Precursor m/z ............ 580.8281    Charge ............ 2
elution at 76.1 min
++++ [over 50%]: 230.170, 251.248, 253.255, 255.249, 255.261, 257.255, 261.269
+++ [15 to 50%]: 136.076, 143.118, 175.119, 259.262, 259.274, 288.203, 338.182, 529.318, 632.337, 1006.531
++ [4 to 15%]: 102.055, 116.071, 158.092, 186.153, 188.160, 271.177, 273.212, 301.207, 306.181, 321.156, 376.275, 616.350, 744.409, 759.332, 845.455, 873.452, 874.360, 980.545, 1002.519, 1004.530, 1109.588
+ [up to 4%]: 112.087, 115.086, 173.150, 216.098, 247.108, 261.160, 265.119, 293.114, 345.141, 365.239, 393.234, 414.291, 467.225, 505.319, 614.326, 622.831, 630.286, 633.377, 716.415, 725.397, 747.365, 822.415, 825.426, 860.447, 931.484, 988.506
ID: (tmt)-ALDSQELR
Confidence: near certain, 99%
Elemental formula: C46[13C]4H86N13[15N]O17; Mass error: +1.4 ppm; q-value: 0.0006; Source protein: Importin subunit alpha (MGAL_10B011158, A0A8B6EZB4); Position in protein: 20-27; Stretches of unproven order: none
Peak identities:
mz,ion
102.06,imm E
112.09,imm R-NH3
158.09,y1-NH3
175.12,y1
230.17,cleaved tag
271.18,y2-NH3
273.21,a1
288.20,y2
301.21,b1
414.29,b2
529.32,b3
614.33,y5-H2O
616.35,b4
632.34,y5
716.42,a5
744.41,b5
747.37,y6
845.46,a6
860.45,y7
873.45,b6
Another precursor seems to contribute: (tmt)-YK(tmt)DDEYEYR [z=3] - y2 338.18, y3 467.23, y4 630.29, y5 759.33, y6 874.36, b4 980.55, b5 1109.59

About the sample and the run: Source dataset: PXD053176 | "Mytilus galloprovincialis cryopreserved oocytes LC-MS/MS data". This sample is of Mytilus galloprovincialis origin. Sample conditions: material: oocytes; multiplexed conditions: seawater control, DMSO 1.5 M, ethylene glycol 1.5 M, each cryoprotectant with flash freezing or monitored slow freezing; fraction: 2. Cleaved with trypsin. Acquired on LTQ Orbitrap Elite.